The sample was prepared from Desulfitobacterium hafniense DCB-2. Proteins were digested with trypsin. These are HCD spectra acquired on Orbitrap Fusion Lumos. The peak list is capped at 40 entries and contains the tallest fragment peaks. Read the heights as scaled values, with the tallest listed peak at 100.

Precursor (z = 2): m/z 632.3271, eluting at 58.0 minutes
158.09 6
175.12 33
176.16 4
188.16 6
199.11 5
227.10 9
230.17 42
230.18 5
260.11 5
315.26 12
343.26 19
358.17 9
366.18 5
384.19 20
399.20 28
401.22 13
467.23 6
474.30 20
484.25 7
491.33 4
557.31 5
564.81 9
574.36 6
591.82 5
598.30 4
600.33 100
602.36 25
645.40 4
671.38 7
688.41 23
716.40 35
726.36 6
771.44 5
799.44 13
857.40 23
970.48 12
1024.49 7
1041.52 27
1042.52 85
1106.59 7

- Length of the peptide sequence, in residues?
  Peptide length = 8 residues.

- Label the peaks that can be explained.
  y1 175.12, y3 401.22, b1 343.26, b2 474.30, b3 602.36, b4 716.40, y1-17 158.09, y3-17 384.19, y4-64 484.25, y5-64 598.30, y6-64 726.36, y7-64 857.40, b5-64 799.44, a1 315.26, a3 574.36, a4 688.41, prec-64^2+ 600.33, whole tag 230.17

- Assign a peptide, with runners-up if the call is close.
  [+229.1629]-LMQNM[+15.9949]PER (secure, 99%)

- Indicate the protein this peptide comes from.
  Large ribosomal subunit protein uL13 (rplM, B8FW04), residues 92 to 99.